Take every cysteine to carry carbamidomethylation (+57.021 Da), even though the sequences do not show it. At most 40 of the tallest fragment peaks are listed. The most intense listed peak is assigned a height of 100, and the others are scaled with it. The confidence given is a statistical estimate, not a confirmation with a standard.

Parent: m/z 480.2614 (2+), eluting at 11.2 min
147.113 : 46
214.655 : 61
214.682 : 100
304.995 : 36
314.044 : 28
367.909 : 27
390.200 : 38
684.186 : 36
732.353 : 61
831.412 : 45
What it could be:
- KVDVQNEK [0.99]
Mods: none
Molecular formula: C40H70N12O15
Precursor error: -0.1 ppm
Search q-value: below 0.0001
Protein match: Small ribosomal subunit protein uS19 (rpsS, P9WH45)
Taxon: Mycobacterium tuberculosis
Residues the ladder does not order: D3-Q5, N6-E7
Marked peaks: y1 (147.113), y3 (390.200), y6 (732.353), y7 (831.412)

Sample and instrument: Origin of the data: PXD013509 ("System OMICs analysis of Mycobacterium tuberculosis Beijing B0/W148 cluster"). Species of origin: Mycobacterium tuberculosis. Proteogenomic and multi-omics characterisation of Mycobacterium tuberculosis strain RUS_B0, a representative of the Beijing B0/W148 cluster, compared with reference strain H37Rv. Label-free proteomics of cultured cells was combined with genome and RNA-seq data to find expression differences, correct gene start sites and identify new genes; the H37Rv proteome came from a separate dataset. Sample conditions: material: cells; medium: Middlebrook 7H9 with OADC; extract: whole-cell lysate, in-gel trypsin digest. The protease here was trypsin. Data were collected on Q Exactive.